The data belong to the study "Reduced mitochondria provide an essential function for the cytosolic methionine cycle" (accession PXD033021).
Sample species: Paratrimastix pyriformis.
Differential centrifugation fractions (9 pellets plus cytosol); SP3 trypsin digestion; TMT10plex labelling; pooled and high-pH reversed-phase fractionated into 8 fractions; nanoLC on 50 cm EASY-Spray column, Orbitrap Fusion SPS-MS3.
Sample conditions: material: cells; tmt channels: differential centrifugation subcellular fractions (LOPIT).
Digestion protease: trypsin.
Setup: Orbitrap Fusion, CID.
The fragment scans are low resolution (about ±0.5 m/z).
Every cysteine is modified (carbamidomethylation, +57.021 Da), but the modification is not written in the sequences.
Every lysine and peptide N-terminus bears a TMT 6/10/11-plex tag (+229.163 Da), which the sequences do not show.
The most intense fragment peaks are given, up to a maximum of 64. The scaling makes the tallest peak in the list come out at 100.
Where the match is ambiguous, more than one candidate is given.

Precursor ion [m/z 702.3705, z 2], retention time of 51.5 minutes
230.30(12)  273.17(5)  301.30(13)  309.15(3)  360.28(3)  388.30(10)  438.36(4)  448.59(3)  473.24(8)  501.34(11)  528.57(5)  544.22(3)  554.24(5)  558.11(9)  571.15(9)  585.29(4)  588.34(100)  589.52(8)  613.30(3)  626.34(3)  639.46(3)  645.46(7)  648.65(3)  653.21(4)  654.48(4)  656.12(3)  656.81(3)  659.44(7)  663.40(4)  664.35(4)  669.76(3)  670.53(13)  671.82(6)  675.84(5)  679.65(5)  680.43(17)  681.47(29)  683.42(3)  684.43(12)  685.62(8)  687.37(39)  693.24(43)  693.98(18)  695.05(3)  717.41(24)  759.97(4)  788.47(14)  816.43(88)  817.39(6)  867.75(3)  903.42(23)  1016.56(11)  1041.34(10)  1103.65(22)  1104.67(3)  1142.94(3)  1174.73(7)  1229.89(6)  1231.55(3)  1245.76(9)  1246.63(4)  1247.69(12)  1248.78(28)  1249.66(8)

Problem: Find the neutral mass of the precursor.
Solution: 1402.726 Da, calculated as (m/z − 1.00728) × 2.

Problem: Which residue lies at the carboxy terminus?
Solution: Residue: arginine (R).

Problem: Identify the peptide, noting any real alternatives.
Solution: ASLGEEPQTSR
Reliability: 99%

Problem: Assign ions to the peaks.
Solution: 273.17 (a1) | 301.30 (b1) | 360.28 (a2) | 388.30 (b2) | 473.24 (y4-H2O or a3) | 501.34 (b3) | 588.34 (y5) | 589.52 (y5 isotope) | 659.44 (a5) | 687.37 (b5) | 693.24 (p-H2O^2) | 717.41 (y6) | 788.47 (a6) | 816.43 (b6) | 817.39 (b6 isotope) | 903.42 (y8) | 1016.56 (y9) | 1103.65 (y10) | 1104.67 (y10 isotope)

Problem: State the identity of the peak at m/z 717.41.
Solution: m/z 717.41: y6, the last 6 residues (EPQTSR), charge 1+.

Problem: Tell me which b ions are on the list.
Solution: b1, b2, b3, b5 and b6.

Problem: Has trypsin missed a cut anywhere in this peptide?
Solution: The peptide contains none.